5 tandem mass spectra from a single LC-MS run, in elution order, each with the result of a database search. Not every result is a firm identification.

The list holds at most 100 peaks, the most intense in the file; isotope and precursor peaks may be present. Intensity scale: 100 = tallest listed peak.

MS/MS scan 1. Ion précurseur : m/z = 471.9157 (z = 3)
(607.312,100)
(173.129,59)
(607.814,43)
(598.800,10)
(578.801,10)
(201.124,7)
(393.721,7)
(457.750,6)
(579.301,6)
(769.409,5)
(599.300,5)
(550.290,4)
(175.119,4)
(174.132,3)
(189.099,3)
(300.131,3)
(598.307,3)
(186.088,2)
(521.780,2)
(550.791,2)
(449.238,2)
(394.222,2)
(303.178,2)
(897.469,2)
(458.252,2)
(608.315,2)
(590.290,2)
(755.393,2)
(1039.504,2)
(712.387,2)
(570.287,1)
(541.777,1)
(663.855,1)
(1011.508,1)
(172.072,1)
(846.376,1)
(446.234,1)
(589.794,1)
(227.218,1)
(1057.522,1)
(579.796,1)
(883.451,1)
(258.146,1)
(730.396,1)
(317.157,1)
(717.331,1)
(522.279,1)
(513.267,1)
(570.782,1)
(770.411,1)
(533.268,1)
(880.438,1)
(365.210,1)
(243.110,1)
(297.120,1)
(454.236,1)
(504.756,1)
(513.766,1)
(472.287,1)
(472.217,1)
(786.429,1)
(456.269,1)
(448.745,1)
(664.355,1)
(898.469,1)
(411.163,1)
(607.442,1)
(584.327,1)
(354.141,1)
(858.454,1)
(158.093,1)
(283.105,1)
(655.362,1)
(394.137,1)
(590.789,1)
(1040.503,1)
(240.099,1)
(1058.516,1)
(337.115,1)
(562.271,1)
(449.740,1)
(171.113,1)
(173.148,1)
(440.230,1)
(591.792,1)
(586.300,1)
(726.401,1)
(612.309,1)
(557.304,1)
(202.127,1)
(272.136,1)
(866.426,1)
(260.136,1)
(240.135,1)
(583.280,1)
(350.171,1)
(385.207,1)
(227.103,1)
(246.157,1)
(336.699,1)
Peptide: SLGGGQQGGAQR(+14.02)GAR (0.85); alternatively other (0.15)
PTMs: methylation on R12
From protein: Zgc:55673 protein (lsm14b, A8E580)
Residues: 174-188
Organism: Danio rerio
Measured neutral mass: 1412.725 Da
Residues whose order the peaks leave open: A10-R12
Peak annotations:
m/z 607.312: y13++
m/z 173.129: a2+
m/z 607.814: y13++ 13C
m/z 598.800: y13-NH3++
m/z 578.801: y12++
m/z 201.124: b2+
m/z 393.721: y8++
m/z 457.750: y9++
m/z 579.301: y12++ 13C
m/z 769.409: y8-NH3+
m/z 599.300: y13-NH3++ 13C
m/z 550.290: y11++
m/z 175.119: y1+
m/z 174.132: a2+ 13C
m/z 300.131: internal GGGQ
m/z 186.088: internal GQ
m/z 521.780: y10++
m/z 550.791: y11++ 13C
m/z 449.238: y9-NH3++
m/z 394.222: y8++ 13C
m/z 303.178: y3+
m/z 897.469: y9-NH3+
m/z 458.252: y9++ 13C
m/z 608.315: y13++ 13C2
m/z 712.387: y7-NH3+
m/z 570.287: y12-NH3++
m/z 541.777: y11-NH3++
m/z 663.855: y14++
m/z 172.072: internal GGG
m/z 258.146: b3+
m/z 522.279: y10++ 13C
m/z 513.267: y10-NH3++
m/z 770.411: y8-NH3+ 13C
m/z 365.210: y7++
m/z 243.110: internal GGQ
m/z 513.766: y10-NH3++ 13C
m/z 786.429: y8+
m/z 456.269: y4-NH3+
m/z 664.355: y14++ 13C
m/z 898.469: y9-NH3+ 13C
m/z 584.327: y5-NH3+
m/z 158.093: y1-NH3+
m/z 655.362: y6-NH3+
m/z 449.740: y9-NH3++ 13C
m/z 171.113: internal LG
m/z 202.127: b2+ 13C
m/z 240.135: b3-H2O+
m/z 385.207: y8-NH3++
m/z 246.157: y2+
m/z 336.699: y6++

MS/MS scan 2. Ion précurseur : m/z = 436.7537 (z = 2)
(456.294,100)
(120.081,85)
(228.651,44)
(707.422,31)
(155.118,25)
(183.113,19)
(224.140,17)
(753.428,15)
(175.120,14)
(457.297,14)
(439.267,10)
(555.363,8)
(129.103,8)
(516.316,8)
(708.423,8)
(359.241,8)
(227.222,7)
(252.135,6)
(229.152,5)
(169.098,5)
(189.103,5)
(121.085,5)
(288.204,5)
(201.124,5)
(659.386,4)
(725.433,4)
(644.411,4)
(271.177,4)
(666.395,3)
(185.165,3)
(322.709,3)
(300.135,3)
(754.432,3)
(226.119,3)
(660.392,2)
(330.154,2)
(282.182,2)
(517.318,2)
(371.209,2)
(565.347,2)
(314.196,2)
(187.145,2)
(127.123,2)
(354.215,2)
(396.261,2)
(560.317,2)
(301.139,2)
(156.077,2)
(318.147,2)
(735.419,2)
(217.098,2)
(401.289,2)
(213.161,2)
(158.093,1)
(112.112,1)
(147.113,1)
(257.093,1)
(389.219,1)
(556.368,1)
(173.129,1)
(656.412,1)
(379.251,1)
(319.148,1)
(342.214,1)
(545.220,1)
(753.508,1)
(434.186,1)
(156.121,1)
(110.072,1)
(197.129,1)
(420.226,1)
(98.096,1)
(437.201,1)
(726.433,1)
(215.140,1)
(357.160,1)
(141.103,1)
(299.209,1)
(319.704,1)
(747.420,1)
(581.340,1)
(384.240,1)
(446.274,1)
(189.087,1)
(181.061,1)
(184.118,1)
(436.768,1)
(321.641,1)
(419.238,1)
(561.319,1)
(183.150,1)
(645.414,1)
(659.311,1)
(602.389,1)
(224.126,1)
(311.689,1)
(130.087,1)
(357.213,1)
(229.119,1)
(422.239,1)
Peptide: FS(-18.01)TVPALR (0.75); alternatively FST(-18.01)VPALR (0.10)
From protein: Vitellogenin 4 precursor (vtg4, A0A8M1NAN4)
Residues: 425-432
Organism: Danio rerio
Measured neutral mass: 871.493 Da
Peak annotations for the first candidate:
m/z 456.294: y4+
m/z 120.081: imm F
m/z 228.651: y4++
m/z 707.422: y7-H2O+
m/z 183.113: internal TV-H2O
m/z 175.120: y1+
m/z 457.297: y4+ 13C
m/z 439.267: y4-NH3+
m/z 555.363: y5+
m/z 708.423: y7-H2O+ 13C
m/z 359.241: y3+
m/z 229.152: y4++ 13C
m/z 169.098: internal PA
m/z 189.103: a2+
m/z 121.085: imm F 13C
m/z 288.204: y2+
m/z 201.124: internal TV
m/z 725.433: y7+
m/z 271.177: y2-NH3+
m/z 300.135: b3-H2O+
m/z 282.182: internal PAL
m/z 354.215: y7-H2O++
m/z 318.147: b3+
m/z 217.098: b2+
m/z 158.093: y1-NH3+
m/z 556.368: y5+ 13C
m/z 173.129: internal TV-CO
m/z 656.412: y6+
m/z 342.214: y3-NH3+
m/z 197.129: internal VP
m/z 726.433: y7+ 13C
m/z 141.103: internal PA-CO
m/z 319.704: y6-H2O++
m/z 184.118: internal TV-H2O 13C

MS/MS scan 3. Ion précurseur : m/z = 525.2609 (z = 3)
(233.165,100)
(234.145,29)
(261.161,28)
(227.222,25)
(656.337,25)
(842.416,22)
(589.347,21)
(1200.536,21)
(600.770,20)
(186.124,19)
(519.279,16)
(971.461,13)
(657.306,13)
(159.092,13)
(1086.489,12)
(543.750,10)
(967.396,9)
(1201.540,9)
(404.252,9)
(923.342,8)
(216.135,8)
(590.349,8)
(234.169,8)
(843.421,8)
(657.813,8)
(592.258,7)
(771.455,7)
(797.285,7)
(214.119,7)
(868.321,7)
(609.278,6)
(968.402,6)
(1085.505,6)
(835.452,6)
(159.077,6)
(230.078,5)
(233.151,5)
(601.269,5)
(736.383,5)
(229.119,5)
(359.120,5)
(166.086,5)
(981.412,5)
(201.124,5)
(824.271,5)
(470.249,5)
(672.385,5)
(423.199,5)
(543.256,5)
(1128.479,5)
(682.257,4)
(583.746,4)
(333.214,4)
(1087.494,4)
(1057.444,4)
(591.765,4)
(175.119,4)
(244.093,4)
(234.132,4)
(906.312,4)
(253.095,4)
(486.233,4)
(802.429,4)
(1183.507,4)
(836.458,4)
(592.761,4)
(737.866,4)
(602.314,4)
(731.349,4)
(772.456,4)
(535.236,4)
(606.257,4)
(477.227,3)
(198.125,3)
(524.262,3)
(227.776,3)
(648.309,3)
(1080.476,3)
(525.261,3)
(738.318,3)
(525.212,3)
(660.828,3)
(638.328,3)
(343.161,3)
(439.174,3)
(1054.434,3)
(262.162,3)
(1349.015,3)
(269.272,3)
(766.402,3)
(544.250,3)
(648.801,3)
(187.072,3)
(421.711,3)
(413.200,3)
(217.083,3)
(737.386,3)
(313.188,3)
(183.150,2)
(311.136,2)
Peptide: IFINN(+0.98)EWHDAVSK (0.55); alternatively IFIN(+0.98)NEWHDAVSK (0.40)
Measured neutral mass: 1572.761 Da
Peak annotations for the first candidate:
m/z 233.165: a2+
m/z 234.145: y2+
m/z 261.161: b2+
m/z 656.337: y6+
m/z 842.416: y7+
m/z 1200.536: y10+
m/z 600.770: y10++
m/z 519.279: y5+
m/z 971.461: y8+
m/z 657.306: y11++
m/z 159.092: imm W
m/z 1086.489: y9+
m/z 543.750: y9++
m/z 1201.540: y10+ 13C
m/z 404.252: y4+
m/z 216.135: y2-H2O+
m/z 234.169: a2+ 13C
m/z 843.421: y7+ 13C
m/z 657.813: y11++ 13C
m/z 592.258: y10-NH3++
m/z 159.077: internal DA-CO
m/z 230.078: internal NN(+0.98)
m/z 601.269: y10++ 13C
m/z 359.120: internal NN(+0.98)E
m/z 423.199: internal HDAV
m/z 333.214: y3+
m/z 1087.494: y9+ 13C
m/z 591.765: y10-H2O++
m/z 253.095: internal HD
m/z 486.233: y8++
m/z 1183.507: y10-NH3+
m/z 592.761: y10-NH3++ 13C
m/z 535.236: y9-NH3++
m/z 477.227: y8-H2O++
m/z 648.309: y11-H2O++
m/z 525.261: precursor+++
m/z 638.328: y6-H2O+
m/z 343.161: internal INN(+0.98)
m/z 439.174: internal WHD
m/z 262.162: b2+ 13C
m/z 544.250: y9++ 13C
m/z 648.801: y11-NH3++
m/z 187.072: internal DA
m/z 421.711: y7++
m/z 413.200: y7-NH3++

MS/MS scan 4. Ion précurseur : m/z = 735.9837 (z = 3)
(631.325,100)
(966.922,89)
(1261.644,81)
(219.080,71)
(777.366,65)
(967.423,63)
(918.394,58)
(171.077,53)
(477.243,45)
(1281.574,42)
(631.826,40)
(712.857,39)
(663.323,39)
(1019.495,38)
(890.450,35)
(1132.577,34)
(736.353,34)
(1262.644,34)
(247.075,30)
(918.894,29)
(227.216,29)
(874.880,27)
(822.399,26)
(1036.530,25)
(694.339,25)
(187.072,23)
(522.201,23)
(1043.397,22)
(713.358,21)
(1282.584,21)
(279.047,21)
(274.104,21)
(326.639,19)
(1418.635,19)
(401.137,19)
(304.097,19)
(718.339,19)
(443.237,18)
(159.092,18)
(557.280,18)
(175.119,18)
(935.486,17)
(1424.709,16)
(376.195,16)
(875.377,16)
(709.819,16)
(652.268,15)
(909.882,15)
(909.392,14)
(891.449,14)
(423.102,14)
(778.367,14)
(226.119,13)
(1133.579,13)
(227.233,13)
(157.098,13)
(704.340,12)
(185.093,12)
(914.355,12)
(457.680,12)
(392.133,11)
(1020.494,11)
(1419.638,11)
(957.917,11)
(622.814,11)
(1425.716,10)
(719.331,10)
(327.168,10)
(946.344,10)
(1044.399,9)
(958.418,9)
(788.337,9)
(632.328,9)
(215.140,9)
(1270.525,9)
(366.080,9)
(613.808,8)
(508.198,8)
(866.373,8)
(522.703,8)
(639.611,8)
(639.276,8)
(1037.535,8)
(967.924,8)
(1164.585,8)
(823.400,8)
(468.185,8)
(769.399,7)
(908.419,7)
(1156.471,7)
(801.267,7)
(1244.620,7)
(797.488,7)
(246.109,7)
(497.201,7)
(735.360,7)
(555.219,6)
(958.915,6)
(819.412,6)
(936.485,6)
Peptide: DMGSC[+45.9877]EIYPQTIQHNPNGR (0.90)
From protein: Coatomer subunit beta' (copb2, Q6JWU7)
Residues: 347-365
Organism: Danio rerio
Measured neutral mass: 2204.929 Da
Peak annotations:
m/z 631.325: y11++
m/z 1261.644: y11+
m/z 219.080: a2+
m/z 631.826: y11++ 13C
m/z 712.857: y12++
m/z 1019.495: y9-NH3+
m/z 1262.644: y11+ 13C
m/z 247.075: b2+
m/z 822.399: y7+
m/z 1036.530: y9+
m/z 694.339: y6+
m/z 713.358: y12++ 13C
m/z 304.097: b3+
m/z 443.237: y4+
m/z 557.280: y5+
m/z 175.119: y1+
m/z 935.486: y8+
m/z 1424.709: y12+
m/z 423.102: internal GSC[+45.9877]E
m/z 704.340: y12-NH3++
m/z 392.133: internal C[+45.9877]EI
m/z 1020.494: y9-NH3+ 13C
m/z 622.814: y11-NH3++
m/z 1425.716: y12+ 13C
m/z 327.168: internal PQT
m/z 632.328: y11++ 13C2
m/z 366.080: internal SC[+45.9877]E
m/z 1037.535: y9+ 13C
m/z 1164.585: y10+
m/z 823.400: y7+ 13C
m/z 769.399: y13++
m/z 908.419: y15++
m/z 1244.620: y11-NH3+
m/z 936.485: y8+ 13C

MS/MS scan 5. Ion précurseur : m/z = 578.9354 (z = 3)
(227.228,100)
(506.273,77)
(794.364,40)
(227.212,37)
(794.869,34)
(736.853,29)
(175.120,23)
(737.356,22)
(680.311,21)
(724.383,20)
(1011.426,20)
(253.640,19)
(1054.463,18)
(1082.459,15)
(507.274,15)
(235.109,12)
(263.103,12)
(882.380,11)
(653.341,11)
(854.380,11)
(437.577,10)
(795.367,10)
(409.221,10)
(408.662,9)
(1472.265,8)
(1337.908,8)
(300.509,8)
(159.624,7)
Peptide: FDLNSPWEAFPAYR + a sodium ion in place of a proton (+21.982 Da) (site open) (0.90)
From protein: NADH dehydrogenase [ubiquinone] iron-sulfur protein 3, mitochondrial (ndufs3, Q566S4)
Residues: 226-239
Organism: Danio rerio
Measured neutral mass: 1733.784 Da
Peak annotations:
m/z 506.273: y4+
m/z 794.364: y13++
m/z 794.869: y13++ 13C
m/z 736.853: y12++
m/z 175.120: y1+
m/z 737.356: y12++ 13C
m/z 680.311: y11++
m/z 724.383: y6+
m/z 1011.426: b8+
m/z 253.640: y4++
m/z 1054.463: a9+
m/z 1082.459: b9+
m/z 507.274: y4+ 13C
m/z 235.109: a2+
m/z 263.103: b2+
m/z 653.341: y5+
m/z 795.367: y13++ 13C2
m/z 409.221: y3+

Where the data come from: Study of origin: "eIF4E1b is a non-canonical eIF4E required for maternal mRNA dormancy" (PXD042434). The sample material stems from Danio rerio. Digest: trypsin. Acquired with HCD fragmentation.